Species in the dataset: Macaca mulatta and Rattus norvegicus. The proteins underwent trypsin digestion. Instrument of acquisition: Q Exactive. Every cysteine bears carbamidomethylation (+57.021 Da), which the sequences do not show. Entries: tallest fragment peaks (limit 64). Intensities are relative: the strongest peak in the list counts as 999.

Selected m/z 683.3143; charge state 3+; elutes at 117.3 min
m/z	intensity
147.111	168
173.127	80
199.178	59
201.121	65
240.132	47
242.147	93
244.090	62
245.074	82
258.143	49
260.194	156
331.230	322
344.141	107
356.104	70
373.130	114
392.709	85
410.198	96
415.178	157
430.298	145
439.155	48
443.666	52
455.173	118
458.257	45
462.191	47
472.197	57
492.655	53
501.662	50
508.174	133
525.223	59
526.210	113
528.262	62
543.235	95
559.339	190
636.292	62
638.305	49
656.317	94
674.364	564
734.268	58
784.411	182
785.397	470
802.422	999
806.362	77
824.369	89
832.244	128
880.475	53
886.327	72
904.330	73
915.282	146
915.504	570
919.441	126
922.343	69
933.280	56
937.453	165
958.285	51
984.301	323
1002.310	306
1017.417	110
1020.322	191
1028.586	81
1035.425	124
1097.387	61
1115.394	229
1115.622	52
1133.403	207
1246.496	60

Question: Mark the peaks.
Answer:
y1	147.111
SL-CO internal	173.127
SL internal	201.121
b2-H2O	240.132
IQ internal	242.147
QD internal	244.090
DE internal	245.074
b2	258.143
y2	260.194
y3	331.230
DEV internal	344.141
QDE internal	373.130
y7-H2O^2	392.709
PETS internal	415.178
y4	430.298
b3	439.155
y8^2	458.257
QDEV internal	472.197
b8-H2O^2	501.662
b4-H3PO4	508.174
PETSL internal	528.262
y5	559.339
y6	674.364
b6-H3PO4	734.268
y7-H2O	784.411
y7-NH3	785.397
y7	802.422
b6	832.244
b7-H2O	915.282
y8	915.504
b8-H3PO4	922.343
b8-H2O	1002.310
b8	1020.322
y9	1028.586
b9-H3PO4	1035.425
b9-H2O	1115.394
y10	1115.622
b9	1133.403
b10	1246.496

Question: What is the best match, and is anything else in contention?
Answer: {"KET[Phospho]S[Phospho]PETSLIQDEVALK": "99%"}